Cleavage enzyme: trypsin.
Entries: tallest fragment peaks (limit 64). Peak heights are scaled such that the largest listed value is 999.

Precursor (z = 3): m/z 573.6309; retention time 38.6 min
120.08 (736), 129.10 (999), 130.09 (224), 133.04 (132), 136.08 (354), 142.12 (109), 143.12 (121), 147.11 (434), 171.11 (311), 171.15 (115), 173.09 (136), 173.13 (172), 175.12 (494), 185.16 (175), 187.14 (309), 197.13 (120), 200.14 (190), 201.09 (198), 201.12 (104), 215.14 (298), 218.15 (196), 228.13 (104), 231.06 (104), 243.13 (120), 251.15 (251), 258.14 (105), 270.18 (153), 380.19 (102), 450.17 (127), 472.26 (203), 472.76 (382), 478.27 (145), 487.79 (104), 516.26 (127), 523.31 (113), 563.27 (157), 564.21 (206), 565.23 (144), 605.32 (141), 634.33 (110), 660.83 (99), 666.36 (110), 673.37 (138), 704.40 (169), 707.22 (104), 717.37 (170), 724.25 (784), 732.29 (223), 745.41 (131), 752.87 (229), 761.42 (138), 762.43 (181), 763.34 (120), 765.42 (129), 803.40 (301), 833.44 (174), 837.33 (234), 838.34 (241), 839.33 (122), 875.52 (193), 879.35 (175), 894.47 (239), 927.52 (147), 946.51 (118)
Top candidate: ITALNDKTVAEGTEEK
How sure: fairly high
Calculated monoisotopic mass: 1717.8734 Da | Cleavages seen: 7 of 15
Assignments:
| m/z | ion |
|---|---|
| 129.10 | y1-H2O |
| 130.09 | y1-NH3 |
| 147.11 | y1 |
| 187.14 | a2 |
| 197.13 | b2-H2O |
| 215.14 | b2 |
| 258.14 | y2-H2O |
| 563.27 | y5 |
| 660.83 | y12++ |
| 717.37 | y13++ |
| 752.87 | y14++ |
| 763.34 | y7 |
| 803.40 | y15++ |